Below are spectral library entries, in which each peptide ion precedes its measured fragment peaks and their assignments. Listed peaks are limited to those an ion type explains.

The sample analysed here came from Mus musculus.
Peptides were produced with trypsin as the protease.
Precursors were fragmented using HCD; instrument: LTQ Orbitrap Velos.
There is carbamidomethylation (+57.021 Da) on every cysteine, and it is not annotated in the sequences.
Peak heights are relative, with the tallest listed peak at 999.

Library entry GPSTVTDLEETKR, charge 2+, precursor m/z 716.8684
[112.088]=47 imm. R-NH3
[127.087]=207 a2
[155.081]=165 b2
[158.092]=128 y1-NH3
[175.119]=999 y1
[224.102]=81 b3-H2O
[325.149]=100 b4-H2O
[404.262]=70 y3
[533.302]=80 y4
[645.329]=59 y5-NH3
[662.349]=79 y5
[775.425]=217 y6
[890.453]=96 y7
[991.505]=352 y8
[1090.571]=97 y9
[1191.620]=44 y10
[1278.670]=60 y11
Conf.: very strong

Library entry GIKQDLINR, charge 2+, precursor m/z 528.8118
[84.045]=154 imm. Q-NH3
[84.081]=728 imm. K-NH3
[86.097]=999 imm. L/I
[88.040]=72 imm. D
[101.071]=127 imm. Q
[112.088]=134 imm. R-NH3
[143.118]=444 a2
[158.092]=228 y1-NH3
[171.113]=133 b2
[175.119]=812 y1
[289.158]=72 y2
[402.247]=92 y3
[515.330]=292 y4
[630.357]=255 y5
[758.416]=231 y6
Conf.: very strong

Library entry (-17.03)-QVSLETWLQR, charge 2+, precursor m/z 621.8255
[86.097]=999 imm. L/I
[101.071]=100 imm. Q
[102.055]=132 imm. E
[158.092]=68 y1-NH3
[159.091]=59 imm. W
[175.119]=263 y1
[183.113]=87 a2
[286.150]=64 y2-NH3
[298.139]=58 b3
[303.180]=99 y2
[602.342]=118 y4
[703.388]=198 y5
[814.416]=66 y6-H2O
[832.430]=141 y6
Conf.: very strong

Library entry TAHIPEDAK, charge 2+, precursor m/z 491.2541
[70.066]=420 imm. P
[74.061]=60 a1
[84.045]=82 imm. E-H2O
[84.081]=380 imm. K-NH3
[86.097]=254 imm. L/I
[102.055]=56 imm. E
[110.071]=909 imm. H
[129.102]=669 y1-H2O
[130.086]=276 y1-NH3
[145.097]=197 a2
[147.113]=496 y1
[173.093]=47 b2
[199.108]=149 internal PE-CO
[200.140]=90 y2-H2O
[201.122]=77 y2-NH3
[209.102]=159 internal AH
[218.149]=569 y2
[223.155]=530 internal HI-CO
[227.103]=171 internal PE
[251.150]=344 internal HI
[292.141]=149 b3-H2O
[310.150]=999 b3
[322.189]=79 internal AHI
[333.176]=183 y3
[342.129]=335 internal PED
[395.240]=64 a4
[405.212]=63 y7²⁺
[423.233]=122 b4
[455.215]=60 internal IPED
[462.221]=56 y4
[541.263]=54 y5-H2O
[559.272]=583 y5
[672.358]=82 y6
Conf.: very strong